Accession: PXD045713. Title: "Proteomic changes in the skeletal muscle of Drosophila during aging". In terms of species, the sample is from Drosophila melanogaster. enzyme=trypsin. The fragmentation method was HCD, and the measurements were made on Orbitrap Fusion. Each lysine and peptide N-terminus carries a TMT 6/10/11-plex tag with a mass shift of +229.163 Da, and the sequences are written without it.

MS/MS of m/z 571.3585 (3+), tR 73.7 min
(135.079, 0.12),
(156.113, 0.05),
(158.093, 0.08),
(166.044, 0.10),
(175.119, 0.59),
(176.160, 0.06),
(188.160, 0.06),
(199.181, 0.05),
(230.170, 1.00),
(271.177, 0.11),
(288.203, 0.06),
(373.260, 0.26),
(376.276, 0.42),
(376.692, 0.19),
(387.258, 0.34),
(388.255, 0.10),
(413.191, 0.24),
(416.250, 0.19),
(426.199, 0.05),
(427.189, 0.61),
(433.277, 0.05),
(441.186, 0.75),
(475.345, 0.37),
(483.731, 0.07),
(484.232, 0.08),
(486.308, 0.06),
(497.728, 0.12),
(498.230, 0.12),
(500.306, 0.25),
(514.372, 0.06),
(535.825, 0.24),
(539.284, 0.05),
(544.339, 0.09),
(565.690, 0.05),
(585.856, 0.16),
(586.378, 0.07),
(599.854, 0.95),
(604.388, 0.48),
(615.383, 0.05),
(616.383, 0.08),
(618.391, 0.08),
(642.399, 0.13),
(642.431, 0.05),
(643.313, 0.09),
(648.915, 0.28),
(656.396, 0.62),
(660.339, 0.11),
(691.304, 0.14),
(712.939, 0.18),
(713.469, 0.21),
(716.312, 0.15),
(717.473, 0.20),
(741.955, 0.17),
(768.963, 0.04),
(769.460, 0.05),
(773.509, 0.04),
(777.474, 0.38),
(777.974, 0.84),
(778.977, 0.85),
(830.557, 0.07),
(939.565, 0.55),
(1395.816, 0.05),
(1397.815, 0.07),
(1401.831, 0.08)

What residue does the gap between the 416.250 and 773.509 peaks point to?
The residue matching the gap of 357.259 is lysine (K) with a TMT 6/10/11-plex tag, residue mass 357.258.

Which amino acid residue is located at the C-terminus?
Arginine (R).

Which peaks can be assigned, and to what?
175.12 [y1], 288.20 [y2], 514.37 [y4], 642.43 [y5], 713.47 [y6], 939.57 [y8], 648.92 [y9++], 416.25 [b1], 773.51 [b2], 387.26 [b2++], 500.31 [b4++], 535.83 [b5++], 599.85 [b6++], 656.40 [b7++], 712.94 [b8++], 158.09 [y1-NH3], 271.18 [y2-NH3], 388.26 [a1], 565.69 [precursor-NH3+++], 426.20 [int(PEAQ)], 539.28 [int(PEAQL)], 230.17 [intact tag]

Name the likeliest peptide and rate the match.
WKPEAQLILR
Confidence: secure
Other candidates: -

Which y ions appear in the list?
y1, y2, y4, y5, y6, y8 and y9.

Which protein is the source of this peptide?
GH25853p (Dmel\CG10132, Q9VIU8), residues 505 to 514.

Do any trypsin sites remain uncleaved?
Missed cleavages: none.

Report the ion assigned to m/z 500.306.
What appears at m/z 500.306 is b4++, namely the first 4 residues (WKPE), charge 2+.